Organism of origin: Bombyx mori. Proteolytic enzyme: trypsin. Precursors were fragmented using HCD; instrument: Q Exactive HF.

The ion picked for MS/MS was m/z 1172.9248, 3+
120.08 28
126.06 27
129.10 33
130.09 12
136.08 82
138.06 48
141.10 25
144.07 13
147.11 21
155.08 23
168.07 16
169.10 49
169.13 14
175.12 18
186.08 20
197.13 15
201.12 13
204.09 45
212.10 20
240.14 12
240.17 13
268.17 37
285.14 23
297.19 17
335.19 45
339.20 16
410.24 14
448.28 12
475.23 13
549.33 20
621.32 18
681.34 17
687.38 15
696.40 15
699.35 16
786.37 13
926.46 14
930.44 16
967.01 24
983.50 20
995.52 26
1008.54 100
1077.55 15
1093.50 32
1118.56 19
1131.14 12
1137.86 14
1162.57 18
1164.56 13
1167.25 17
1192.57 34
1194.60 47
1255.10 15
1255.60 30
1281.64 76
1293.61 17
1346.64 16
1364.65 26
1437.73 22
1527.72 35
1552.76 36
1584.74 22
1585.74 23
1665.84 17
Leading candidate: FHVDSISSGYVTAYGPGLIN(deam)GVSGEPSQFTISTK
Confidence: almost certain, 99%
PTMs: deamidation on N20 | Molecular formula: C158H238N38O53 | Matched intensity: 68% | Bonds covered: 21 of 33 | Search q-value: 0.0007 | Neutral mass: 3515.753 Da
Fragment assignments: 120.08 immonium F; 129.10 y1-H2O; 130.09 y1-NH3; 136.08 immonium Y; 147.11 y1; 155.08 internal-GP; 201.12 internal-SI; 212.10 internal-GPG; 268.17 internal-PGL; 285.14 b2; 335.19 y3; 448.28 y4; 549.33 y5; 681.34 b6-H2O; 696.40 y6; 699.35 b6; 786.37 b7; 926.46 b18++; 930.44 b9; 967.01 y19++; 995.52 y20++; 1008.54 y9; 1093.50 b10; 1118.56 b22++; 1192.57 b11; 1194.60 y11; 1255.10 b25++; 1255.60 b25++ 13C; 1281.64 y12; 1293.61 b12; 1346.64 b13-H2O; 1364.65 b13; 1437.73 y14; 1527.72 b14; 1552.76 y15; 1584.74 b15; 1585.74 b15 13C; 1665.84 y16